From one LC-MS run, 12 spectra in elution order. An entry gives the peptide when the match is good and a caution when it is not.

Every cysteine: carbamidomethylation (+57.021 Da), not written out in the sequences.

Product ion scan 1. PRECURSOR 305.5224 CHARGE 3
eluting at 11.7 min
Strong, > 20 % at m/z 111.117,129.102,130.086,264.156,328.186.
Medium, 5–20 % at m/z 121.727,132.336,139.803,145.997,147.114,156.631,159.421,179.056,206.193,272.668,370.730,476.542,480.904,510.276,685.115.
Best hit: not identified
Observed mass: 913.545 Da

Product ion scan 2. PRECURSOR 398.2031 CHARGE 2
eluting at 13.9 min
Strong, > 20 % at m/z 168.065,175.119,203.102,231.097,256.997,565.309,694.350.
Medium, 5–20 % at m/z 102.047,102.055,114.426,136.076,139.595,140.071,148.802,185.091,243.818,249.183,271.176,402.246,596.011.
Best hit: unassigned
Observed mass: 794.392 Da

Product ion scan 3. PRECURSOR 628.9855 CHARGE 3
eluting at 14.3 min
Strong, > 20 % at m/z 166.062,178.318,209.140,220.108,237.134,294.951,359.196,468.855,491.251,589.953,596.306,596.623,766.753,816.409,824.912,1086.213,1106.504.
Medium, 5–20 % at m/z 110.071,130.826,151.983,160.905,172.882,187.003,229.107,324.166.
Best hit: VHSSLAIADEENKTNTR
Match confidence: 90%
Precursor mass error: +0.5 ppm; Observed mass: 1883.935 Da
Ion assignments: 237.134 b2, 824.912 y15 2+, 491.251 y4, 1106.504 y9, 209.140 a2, 324.166 b3, 110.071 imm(H)

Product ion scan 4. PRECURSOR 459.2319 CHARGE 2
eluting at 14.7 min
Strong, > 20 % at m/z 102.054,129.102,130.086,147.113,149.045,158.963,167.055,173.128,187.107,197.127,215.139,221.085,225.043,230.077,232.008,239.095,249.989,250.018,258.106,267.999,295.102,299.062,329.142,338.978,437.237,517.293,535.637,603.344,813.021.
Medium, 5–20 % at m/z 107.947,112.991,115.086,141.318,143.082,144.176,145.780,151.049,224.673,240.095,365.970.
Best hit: no peptide assigned
Observed mass: 916.449 Da

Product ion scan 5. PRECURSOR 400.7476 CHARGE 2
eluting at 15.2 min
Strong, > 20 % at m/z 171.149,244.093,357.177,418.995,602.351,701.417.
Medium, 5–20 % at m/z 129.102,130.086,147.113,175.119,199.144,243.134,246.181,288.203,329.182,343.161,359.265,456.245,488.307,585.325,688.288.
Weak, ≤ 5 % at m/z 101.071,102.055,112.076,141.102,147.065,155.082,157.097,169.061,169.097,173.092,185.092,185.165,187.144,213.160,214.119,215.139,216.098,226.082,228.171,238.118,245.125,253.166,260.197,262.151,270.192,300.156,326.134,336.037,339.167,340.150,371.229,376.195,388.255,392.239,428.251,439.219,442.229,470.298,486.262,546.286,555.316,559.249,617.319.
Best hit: VVNELVK
Match confidence: 95%
Precursor mass error: +0.4 ppm; Observed mass: 799.481 Da
Ion assignments: 171.149 a2, 602.351 y5, 357.177 int(NEL), 244.093 int(NE), 701.417 y6, 147.113 y1, 246.181 y2, 199.144 b2, 456.245 int(VNEL), 343.161 int(VNE), 129.102 y1-H2O, 359.265 y3, 130.086 y1-NH3, 488.307 y4, 243.134 int(EL), 585.325 y5-NH3, 215.139 int(EL-CO), 214.119 int(VN), 216.098 int(NE-CO), 185.165 int(LV-CO), 228.171 y2-H2O, 442.229 b4, 102.055 imm(E), 555.316 b5, 226.082 int(NE-H2O), 470.298 y4-H2O, 213.160 int(LV), 339.167 int(NEL-H2O)

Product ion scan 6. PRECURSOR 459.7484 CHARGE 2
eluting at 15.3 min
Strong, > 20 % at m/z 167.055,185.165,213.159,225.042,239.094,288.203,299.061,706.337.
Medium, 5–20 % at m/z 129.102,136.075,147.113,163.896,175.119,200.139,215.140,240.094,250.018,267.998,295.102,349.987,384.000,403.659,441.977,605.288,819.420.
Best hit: VITSDDLR
Match confidence: 90%
Precursor mass error: +0.5 ppm; Observed mass: 917.482 Da
Ion assignments: 185.165 a2, 706.337 y6, 288.203 y2, 213.159 b2, 605.288 y5, 175.119 y1, 819.420 y7, 215.140 int(IT)

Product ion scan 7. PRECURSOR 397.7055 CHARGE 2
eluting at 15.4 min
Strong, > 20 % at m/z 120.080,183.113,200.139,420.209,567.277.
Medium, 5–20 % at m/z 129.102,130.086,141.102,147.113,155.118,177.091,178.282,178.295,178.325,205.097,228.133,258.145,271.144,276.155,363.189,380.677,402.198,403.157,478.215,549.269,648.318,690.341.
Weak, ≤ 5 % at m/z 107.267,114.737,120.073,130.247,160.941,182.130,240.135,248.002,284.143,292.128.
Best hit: NIFGSEK
Match confidence: 90%
Precursor mass error: -0.7 ppm; Observed mass: 793.396 Da
Ion assignments: 200.139 a2, 567.277 y5, 120.080 imm(F), 420.209 y4, 147.113 y1, 129.102 y1-H2O, 258.145 y2-H2O, 276.155 y2, 228.133 b2, 130.086 y1-NH3, 549.269 y5-H2O, 205.097 int(FG), 402.198 y4-H2O, 363.189 y3, 292.128 int(FGS), 284.143 y5 2+

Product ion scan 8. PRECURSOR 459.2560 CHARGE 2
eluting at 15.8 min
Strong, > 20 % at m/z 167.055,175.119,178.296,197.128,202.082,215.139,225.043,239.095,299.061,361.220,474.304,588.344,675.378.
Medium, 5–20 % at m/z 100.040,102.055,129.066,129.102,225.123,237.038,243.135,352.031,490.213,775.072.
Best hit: EISNISVR
Match confidence: 95%
Precursor mass error: -0.4 ppm; Observed mass: 916.497 Da
Ion assignments: 675.378 y6, 215.139 a2, 361.220 y3, 175.119 y1, 474.304 y4, 588.344 y5, 202.082 int(SN), 225.123 b2-H2O, 243.135 b2, 102.055 a1

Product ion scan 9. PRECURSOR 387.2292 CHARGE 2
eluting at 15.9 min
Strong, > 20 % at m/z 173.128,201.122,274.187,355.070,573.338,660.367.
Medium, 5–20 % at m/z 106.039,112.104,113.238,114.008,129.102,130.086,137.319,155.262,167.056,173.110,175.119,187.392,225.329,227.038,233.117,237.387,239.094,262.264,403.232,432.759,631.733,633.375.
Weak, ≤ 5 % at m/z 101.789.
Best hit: ISGIEVR
Match confidence: 80%
Observed mass: 772.444 Da
Ion assignments: 660.367 y6, 573.338 y5, 173.128 a2, 274.187 y2, 201.122 b2, 175.119 y1, 403.232 y3

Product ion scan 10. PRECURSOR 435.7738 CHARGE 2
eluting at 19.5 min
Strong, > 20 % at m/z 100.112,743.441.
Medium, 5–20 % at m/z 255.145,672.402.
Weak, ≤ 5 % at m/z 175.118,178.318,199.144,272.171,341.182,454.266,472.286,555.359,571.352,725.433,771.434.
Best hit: unidentified
Observed mass: 869.533 Da

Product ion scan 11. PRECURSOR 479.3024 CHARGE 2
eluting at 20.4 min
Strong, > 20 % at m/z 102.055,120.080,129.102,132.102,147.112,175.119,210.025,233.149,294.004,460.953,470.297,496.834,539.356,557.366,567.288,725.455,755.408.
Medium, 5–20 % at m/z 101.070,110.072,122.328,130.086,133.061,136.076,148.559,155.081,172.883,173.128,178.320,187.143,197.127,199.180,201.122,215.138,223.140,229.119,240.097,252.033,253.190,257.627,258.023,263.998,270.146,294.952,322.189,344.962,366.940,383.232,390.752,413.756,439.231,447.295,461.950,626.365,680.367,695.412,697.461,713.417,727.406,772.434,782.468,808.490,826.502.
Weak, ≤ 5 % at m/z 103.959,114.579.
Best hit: unidentified
Observed mass: 956.590 Da

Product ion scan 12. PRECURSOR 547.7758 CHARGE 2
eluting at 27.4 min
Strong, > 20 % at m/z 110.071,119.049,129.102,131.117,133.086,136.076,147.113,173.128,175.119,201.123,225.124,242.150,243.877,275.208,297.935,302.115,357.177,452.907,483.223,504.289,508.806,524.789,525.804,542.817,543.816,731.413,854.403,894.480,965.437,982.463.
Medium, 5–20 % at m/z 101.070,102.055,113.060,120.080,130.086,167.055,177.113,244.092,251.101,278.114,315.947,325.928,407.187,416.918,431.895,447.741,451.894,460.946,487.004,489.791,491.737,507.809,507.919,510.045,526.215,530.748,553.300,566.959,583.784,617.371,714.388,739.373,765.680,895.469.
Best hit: no reliable match
Observed mass: 1093.537 Da
Some peaks fit a peptide that may have been co-isolated: IQDWYDKK, 2+, precursor 548.28. Ions: 147.113 y1, 242.150 b2, 275.208 y2, 357.177 b3, 553.300 y4, 739.373 y5, 854.403 y6, 982.463 y7

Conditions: Source species: Xenopus laevis. Sample conditions: material: egg extract replicating chromatin; fraction: band 02. Digestion of the proteins employed trypsin. What were the spectra measured on? Orbitrap Fusion Lumos.